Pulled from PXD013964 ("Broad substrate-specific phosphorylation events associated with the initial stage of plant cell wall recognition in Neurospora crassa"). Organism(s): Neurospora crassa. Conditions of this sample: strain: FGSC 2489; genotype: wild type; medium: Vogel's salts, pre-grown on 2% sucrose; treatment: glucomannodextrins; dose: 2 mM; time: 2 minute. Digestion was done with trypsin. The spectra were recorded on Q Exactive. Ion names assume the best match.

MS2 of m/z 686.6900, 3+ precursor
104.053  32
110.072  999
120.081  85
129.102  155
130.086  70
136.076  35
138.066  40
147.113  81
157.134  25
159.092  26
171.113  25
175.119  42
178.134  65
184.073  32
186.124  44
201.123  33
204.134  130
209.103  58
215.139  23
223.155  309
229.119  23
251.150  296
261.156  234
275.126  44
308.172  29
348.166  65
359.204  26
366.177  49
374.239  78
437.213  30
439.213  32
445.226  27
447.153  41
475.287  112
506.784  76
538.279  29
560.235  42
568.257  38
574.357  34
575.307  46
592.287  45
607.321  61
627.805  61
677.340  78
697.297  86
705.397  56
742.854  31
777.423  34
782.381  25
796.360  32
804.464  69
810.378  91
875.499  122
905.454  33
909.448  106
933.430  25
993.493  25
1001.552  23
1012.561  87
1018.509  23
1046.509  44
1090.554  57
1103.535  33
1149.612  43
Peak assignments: {"147.11": "y1", "204.13": "y2", "261.16": "y3", "374.24": "y4", "475.29": "y5", "574.36": "y6", "705.40": "y7", "804.46": "y8", "875.50": "y9", "1012.56": "y10", "506.78": "y10^2+", "1149.61": "y11", "575.31": "y11^2+", "251.15": "b2", "366.18": "b3", "437.21": "b4", "568.26": "b5", "697.30": "b6", "810.38": "b7", "909.45": "b8", "1046.51": "b9", "592.29": "b10^2+", "627.81": "b11^2+", "677.34": "b12^2+", "742.85": "b13^2+", "129.10": "y1-H2O", "130.09": "y1-NH3", "186.12": "y2-H2O", "348.17": "b3-H2O", "223.16": "a2", "782.38": "a7", "1018.51": "a9", "171.11": "int. AV", "201.12": "int. VT", "209.10": "int. HA", "215.14": "int. TL", "229.12": "int. LD", "275.13": "int. HH", "308.17": "int. HAV", "439.21": "int. HAVM", "447.15": "int. DAME", "104.05": "immonium M", "110.07": "immonium H"}
Peptide call: HLDAMELVHHAVMVTLGGK (confidence 0.99)
Modified residues: none
Precursor mass error: -3.3 ppm
Matched intensity: 84%
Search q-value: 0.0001
Protein: S-adenosyl-L-methionine-dependent methyltransferase (NCU04907, Q7S3W0)
Organism: Neurospora crassa